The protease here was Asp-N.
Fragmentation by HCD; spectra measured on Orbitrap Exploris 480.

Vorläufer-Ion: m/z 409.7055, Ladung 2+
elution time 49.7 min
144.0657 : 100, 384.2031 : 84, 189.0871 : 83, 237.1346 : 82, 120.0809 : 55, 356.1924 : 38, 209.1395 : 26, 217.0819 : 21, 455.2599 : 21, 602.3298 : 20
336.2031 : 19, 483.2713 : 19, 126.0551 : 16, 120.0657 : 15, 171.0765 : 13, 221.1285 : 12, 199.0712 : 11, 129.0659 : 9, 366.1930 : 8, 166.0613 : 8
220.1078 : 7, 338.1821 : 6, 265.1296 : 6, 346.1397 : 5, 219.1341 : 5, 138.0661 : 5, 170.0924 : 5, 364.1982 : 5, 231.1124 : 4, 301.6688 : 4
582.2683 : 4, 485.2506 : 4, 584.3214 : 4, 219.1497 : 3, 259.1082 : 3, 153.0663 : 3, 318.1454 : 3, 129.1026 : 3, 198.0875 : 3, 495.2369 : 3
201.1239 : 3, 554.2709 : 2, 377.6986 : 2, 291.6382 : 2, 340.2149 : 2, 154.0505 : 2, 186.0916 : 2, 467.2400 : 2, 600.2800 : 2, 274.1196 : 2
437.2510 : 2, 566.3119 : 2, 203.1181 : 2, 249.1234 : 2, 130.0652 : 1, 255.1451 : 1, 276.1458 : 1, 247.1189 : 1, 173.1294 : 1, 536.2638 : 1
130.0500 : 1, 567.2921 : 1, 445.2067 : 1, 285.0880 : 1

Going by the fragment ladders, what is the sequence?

In neutral form, the 2+ precursor at m/z 409.7055 has a mass of 817.396 Da.

The y series is read from the C-terminus and starts from water plus a proton (19.018):
y1 120.0657: +101.0479 = T
y2 219.1341: +99.0684 = V
y3 356.1924: +137.0583 = H
y4 455.2599: +99.0675 = V
y5 602.3298: +147.0699 = F
What is left from the last y ion to MH+: 216.07 = a gap consistent with D + T, or E + S

b ions read from the N-terminal end; the starting point is a proton (1.007):
b2 217.0819: +216.0746 = a gap consistent with D + T, or E + S
b? 600.2800: +383.1981 = a gap (residues unknown)
From the last b ion up to MH+ less water: 200.11 = a gap consistent with L/I + S, or T + V

Partial sequence: [216.0746 Da]FVHVT.

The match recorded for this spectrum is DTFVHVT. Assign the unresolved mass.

216.0746 Da is DT, whose residues add up to 216.075.
Calculated mass 817.397 Da; observed 817.396 Da.

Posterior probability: 99%
Peak annotations: 120.0657 is y1 | 219.1341 is y2 | 356.1924 is y3 | 455.2599 is y4 | 602.3298 is y5 | 301.6688 is y5²⁺ | 217.0819 is b2 | 600.2800 is b5 | 201.1239 is y2-H2O | 338.1821 is y3-H2O | 437.2510 is y4-H2O | 584.3214 is y5-H2O | 199.0712 is b2-H2O | 346.1397 is b3-H2O | 445.2067 is b4-H2O | 582.2683 is b5-H2O | 291.6382 is b5-H2O²⁺ | 189.0871 is a2 | 336.2031 is VHV internal | 384.2031 is FVH internal | 483.2713 is FVHV internal | 485.2506 is TFVH internal | 120.0809 is Imm-F